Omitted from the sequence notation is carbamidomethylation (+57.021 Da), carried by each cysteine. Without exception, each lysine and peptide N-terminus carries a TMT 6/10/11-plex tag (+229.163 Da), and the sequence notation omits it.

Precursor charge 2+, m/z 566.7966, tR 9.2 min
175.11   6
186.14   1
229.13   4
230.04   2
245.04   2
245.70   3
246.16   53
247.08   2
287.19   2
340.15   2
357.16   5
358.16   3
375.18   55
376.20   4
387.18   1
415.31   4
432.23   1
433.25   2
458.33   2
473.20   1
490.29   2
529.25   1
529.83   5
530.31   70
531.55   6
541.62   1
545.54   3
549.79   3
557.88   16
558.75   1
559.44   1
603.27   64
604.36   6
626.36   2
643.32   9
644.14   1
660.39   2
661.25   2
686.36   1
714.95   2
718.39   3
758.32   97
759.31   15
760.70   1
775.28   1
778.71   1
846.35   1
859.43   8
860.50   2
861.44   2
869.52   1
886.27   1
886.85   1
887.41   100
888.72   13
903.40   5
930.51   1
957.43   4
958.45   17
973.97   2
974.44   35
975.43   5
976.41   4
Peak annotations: 175.11 (y1); 246.16 (y2); 375.18 (y3); 245.70 (y4(2+)); 603.27 (y5); 718.39 (y6); 415.31 (b2); 530.31 (b3); 643.32 (b4); 758.32 (b5); 887.41 (b6); 958.45 (b7); 229.13 (y2-17); 357.16 (y3-18); 859.43 (a6); 557.88 (parent-18(2+)); 376.20 (y3 13C); 604.36 (y5 13C); 644.14 (b4 13C); 759.31 (b5 13C)
Leading candidate: GQDLDEAR, 0.99
Modified residues: only the fixed ones
Monoisotopic mass: 1131.5723 Da
Mass error: +5.6 ppm
Share of listed intensity explained: 80%
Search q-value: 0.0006
Organism: Escherichia coli
Precursor neutral mass: 1131.579 Da
Order not fixed by the main ion series: G1-Q2

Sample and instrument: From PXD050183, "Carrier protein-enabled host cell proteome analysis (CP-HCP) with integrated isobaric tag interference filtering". Material from Escherichia coli was analysed. The study tests how a high-abundance recombinant protein (BSA) interferes with quantification of E. coli host cell proteins in TMT-multiplexed carrier-proteome experiments. It compares MS2 and MS3 (SPS with real-time search) acquisition methods and introduces an interference detection channel to flag co-isolation and co-fragmentation. The sample: strain: DH5-alpha; material: cell lysate digest; medium: LB broth. Enzymatic digestion was performed using trypsin. Acquired on Orbitrap Fusion with CID. Expect fragment mass errors of up to 0.5 m/z.